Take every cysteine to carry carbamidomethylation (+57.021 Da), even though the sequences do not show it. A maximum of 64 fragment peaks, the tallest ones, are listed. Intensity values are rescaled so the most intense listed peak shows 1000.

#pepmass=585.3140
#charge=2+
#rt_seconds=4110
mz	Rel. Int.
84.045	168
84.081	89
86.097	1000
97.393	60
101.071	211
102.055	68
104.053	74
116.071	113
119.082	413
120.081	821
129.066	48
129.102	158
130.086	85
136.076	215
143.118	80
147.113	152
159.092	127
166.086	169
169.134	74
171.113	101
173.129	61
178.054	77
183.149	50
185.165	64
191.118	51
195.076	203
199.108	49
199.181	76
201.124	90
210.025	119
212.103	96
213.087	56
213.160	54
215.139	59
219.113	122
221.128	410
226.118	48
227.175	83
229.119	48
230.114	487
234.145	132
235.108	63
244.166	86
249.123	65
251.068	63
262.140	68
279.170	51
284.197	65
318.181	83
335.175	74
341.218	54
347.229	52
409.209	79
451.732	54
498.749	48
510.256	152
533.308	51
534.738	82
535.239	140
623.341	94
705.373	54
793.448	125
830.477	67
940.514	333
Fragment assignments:
- 147.113: y1 +K
- 262.140: y2 +D
- 409.209: y3 +F
- 510.256: y4 +T
- 623.341: y5 +I
- 793.448: y7 +GL
- 940.514: y8 +F
- 230.114: b2 +TQ
- 129.102: y1-H2O
- 130.086: y1-NH3
- 212.103: b2-H2O
- 213.087: b2-NH3
- 143.118: GL-CO internal
- 171.113: GL internal
- 199.181: LI-CO internal
- 215.139: IT internal
- 221.128: TF-CO internal
- 227.175: LI internal
- 249.123: TF internal
- 284.197: GLI internal
- 318.181: FGL internal
- 84.045: imm. Q-NH3
- 84.081: imm. K-NH3
- 86.097: imm. L/I
- 101.071: imm. Q
- 120.081: imm. F
Possible sequences: {"TQFGLITFDK": 0.99}
Modifications: none
Molecular formula: C55H84N12O16
Mass error: +0.5 ppm
Source protein: VWFA domain-containing protein (PLOB_00021914, A0ABN8RJB8)
Species: Porites lobata
Precursor neutral mass: 1168.613 Da
Residues whose order the peaks leave open: T1-Q2, G4-L5

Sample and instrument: The sample comes from Porites lobata. Sample conditions: material: coral fragment; extract: host S9 post-mitochondrial protein fraction, tryptic digest. Protease used: trypsin. Precursors were fragmented using HCD; instrument: Q Exactive.